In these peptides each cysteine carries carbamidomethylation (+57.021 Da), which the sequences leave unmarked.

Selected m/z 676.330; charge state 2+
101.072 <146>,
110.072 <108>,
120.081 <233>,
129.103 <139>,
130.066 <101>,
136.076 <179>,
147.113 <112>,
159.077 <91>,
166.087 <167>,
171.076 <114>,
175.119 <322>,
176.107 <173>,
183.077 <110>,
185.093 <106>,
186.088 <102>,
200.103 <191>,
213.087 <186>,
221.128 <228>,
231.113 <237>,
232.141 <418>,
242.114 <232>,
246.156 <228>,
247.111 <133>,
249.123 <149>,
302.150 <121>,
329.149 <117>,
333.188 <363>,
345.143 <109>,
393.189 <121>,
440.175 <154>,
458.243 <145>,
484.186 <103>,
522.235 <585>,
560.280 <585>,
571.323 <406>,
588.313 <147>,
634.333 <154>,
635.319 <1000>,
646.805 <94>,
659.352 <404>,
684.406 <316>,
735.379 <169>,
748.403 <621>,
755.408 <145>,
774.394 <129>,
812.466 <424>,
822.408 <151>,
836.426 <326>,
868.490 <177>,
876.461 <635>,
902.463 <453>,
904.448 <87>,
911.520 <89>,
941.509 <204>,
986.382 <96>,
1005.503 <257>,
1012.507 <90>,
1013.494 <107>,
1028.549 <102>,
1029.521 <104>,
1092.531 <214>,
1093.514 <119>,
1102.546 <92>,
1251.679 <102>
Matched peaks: 101.072: imm(Q), 159.077: b2, 175.119: y1, 242.114: b3-H2O, 246.156: y2, 329.149: b4-H2O, 345.143: internal SEQ, 393.189: y3, 522.235: y4, 571.323: y5-CH4SO, 635.319: y5, 684.406: y6-CH4SO, 748.403: y6, 812.466: y7-CH4SO, 876.461: y7, 941.509: y8-CH4SO, 1005.503: y8, 1092.531: y9
What it could be:
1. GTTSEQIIEM[+15.9949]AR, 99%
Formula: C54H94N16O22S
Calculated mass: 1350.6449 Da
Explained intensity: 43%
Backbone bonds with an ion: 10 of 11
Taxon: Enterobacter cloacae
Neutral mass: 1350.645 Da
Order not shown by the fragments: G1-T2

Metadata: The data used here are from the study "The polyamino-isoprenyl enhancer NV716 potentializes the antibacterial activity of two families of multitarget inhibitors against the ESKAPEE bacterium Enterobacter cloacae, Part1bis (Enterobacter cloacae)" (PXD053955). The sample was taken from Enterobacter cloacae. Conditions of this sample: strain: ATCC 23355; material: cell lysate; extract: streptavidin enrichment of click-labelled proteins. Protease: trypsin. Source instrument: Q Exactive Plus. Fragment peaks have been charge-reduced to 1+ wherever their charge could be determined.